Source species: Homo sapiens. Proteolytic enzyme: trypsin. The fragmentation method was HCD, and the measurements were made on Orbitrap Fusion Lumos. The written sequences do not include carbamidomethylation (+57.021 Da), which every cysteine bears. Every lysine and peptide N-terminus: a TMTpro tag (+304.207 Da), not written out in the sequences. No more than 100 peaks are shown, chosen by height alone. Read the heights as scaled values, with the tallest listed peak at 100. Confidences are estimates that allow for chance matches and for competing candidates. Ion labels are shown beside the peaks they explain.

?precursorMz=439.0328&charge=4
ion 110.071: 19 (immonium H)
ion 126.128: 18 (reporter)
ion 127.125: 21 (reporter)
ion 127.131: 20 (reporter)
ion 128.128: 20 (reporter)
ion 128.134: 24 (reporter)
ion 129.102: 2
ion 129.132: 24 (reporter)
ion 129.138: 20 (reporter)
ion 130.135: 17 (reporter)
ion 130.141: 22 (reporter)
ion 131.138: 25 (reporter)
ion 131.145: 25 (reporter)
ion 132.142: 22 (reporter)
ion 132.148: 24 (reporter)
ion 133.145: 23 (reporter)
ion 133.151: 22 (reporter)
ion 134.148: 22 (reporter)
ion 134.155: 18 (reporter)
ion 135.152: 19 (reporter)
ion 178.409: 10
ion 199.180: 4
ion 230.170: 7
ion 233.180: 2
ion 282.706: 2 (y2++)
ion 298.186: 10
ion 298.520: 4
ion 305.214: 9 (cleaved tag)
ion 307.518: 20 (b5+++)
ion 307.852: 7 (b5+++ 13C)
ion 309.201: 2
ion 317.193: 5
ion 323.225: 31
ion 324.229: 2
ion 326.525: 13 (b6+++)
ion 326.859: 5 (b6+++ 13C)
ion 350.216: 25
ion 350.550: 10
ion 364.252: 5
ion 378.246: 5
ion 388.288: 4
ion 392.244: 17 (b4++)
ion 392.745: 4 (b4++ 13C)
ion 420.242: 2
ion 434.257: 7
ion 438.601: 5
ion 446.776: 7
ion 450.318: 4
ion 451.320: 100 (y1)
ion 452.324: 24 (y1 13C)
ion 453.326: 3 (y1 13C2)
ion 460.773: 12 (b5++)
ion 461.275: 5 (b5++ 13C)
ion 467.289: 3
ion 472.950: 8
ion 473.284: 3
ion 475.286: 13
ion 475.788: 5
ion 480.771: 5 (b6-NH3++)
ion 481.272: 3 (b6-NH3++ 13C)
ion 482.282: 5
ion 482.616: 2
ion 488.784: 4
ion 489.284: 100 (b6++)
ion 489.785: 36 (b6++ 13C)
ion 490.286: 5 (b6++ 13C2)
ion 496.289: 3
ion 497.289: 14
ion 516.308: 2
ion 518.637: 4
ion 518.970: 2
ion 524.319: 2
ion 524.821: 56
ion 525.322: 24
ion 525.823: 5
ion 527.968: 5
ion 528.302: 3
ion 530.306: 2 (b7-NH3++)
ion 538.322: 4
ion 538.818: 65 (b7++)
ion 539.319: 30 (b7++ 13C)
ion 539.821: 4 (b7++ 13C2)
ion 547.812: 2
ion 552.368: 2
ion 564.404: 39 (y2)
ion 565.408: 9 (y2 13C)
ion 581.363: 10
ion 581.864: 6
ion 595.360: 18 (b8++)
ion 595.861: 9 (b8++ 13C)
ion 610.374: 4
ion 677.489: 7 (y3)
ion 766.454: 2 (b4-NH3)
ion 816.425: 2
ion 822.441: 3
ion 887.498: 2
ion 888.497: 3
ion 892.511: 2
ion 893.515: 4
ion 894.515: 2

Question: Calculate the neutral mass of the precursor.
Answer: Neutral mass: 1752.102 Da; formula: (m/z − 1.00728) × 4.

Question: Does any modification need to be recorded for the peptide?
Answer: No, there is none to report.

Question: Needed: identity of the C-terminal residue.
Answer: That is lysine (K).

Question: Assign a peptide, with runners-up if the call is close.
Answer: RPPQHGVLLK [confident, 99%]

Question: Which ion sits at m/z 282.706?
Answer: The peak at m/z 282.706 belongs to y2++, i.e. the last 2 residues (LK), charge 2+.

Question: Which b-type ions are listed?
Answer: b4, b5, b6, b7 and b8.